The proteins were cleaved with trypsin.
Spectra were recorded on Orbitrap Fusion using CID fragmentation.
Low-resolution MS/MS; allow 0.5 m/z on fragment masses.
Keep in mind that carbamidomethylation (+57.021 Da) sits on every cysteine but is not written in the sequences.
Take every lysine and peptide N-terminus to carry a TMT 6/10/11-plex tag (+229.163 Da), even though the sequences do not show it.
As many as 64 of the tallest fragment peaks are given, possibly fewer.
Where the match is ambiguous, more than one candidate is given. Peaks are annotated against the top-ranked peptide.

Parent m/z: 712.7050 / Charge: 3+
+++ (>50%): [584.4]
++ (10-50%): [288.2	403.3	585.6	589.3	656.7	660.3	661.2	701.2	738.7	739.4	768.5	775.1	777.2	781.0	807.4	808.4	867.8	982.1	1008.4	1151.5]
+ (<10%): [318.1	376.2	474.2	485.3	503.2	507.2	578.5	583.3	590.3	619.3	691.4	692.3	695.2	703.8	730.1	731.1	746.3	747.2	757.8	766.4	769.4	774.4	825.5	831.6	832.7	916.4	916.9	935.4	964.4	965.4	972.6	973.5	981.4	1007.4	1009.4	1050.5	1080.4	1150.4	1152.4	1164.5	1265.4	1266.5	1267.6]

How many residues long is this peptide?
A total of 18 residues.

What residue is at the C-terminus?
R = arginine.

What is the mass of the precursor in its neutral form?
Computed: 2135.093 Da. Method: (m/z − 1.00728) × 3.

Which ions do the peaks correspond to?
288.2 [y2 +IR]; 403.3 [y3 +D]; 474.2 [y4 +A]; 589.3 [y5 +D]; 660.3 [y6 +A]; 807.4 [y7 +F]; 935.4 [y8 +Q]; 1050.5 [y9 +D]; 1164.5 [y10 +N]; 777.2 [y14 2+]; 485.3 [b3 +AIA]; 584.4 [b4 +V]; 825.5 [b7 +PGS]; 972.6 [b8 +F]; 774.4 [b13 2+]; 867.8 [b15 2+ +DA]; 981.4 [b17 2+ +DI]; 730.1 [b12-H2O 2+]; 656.7 [y11 2+ or b11-H2O 2+]; 590.3 [y5 iso1]; 661.2 [y6 iso1]; 808.4 [y7 iso1]; 973.5 [b8 iso1]

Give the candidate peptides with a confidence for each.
{"AIAVPGSFNDQFADADIR": "99%"}

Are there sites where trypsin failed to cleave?
There are none.

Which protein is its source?
Beta-glucuronidase (uidA, P05804), residues 44 to 61.

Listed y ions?
y2, y3, y4, y5, y6, y7, y8, y9, y10 and y14.

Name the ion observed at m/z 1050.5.
Ion: y9. m/z: 1050.5. Corresponds to the last 9 residues (DQFADADIR), charge 1+.